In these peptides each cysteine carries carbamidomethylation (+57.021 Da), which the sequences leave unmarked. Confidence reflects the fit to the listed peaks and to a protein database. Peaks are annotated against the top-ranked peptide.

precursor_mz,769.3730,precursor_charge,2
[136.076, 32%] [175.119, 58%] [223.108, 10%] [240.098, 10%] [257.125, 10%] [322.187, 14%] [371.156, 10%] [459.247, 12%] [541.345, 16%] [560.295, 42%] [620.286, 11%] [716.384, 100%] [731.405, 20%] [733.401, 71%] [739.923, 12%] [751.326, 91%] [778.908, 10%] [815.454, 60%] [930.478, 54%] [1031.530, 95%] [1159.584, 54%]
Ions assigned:
175.119,y1 +R
322.187,y2 +F
459.247,y3 +H
560.295,y4 +T
716.384,y6 +GV
815.454,y7 +V
930.478,y8 +D
1031.530,y9 +T
1159.584,y10 +Q
223.108,a2
257.125,int(QQ)
136.076,imm Y
Leading candidate: YSQQTDVGVTHFR (99%)
Modified residues: none
Theoretical neutral mass: 1536.7321 Da
Precursor mass error: -0.4 ppm
Share of listed intensity explained: 68%
Cleavages seen: 9 of 12
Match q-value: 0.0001
From protein: Pre-mRNA-processing-splicing factor 8 (KK1_003044, A0A151SPN6)
Protein positions: 1000-1012
Taxon: Cajanus cajan
Observed mass: 1536.731 Da
Residues the ladder does not order: Y1-Q3, G8-V9

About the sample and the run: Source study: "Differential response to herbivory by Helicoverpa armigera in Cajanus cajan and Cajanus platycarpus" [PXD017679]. Taxonomy: Cajanus cajan. The proteins were cleaved with trypsin. Data were collected on Q Exactive HF.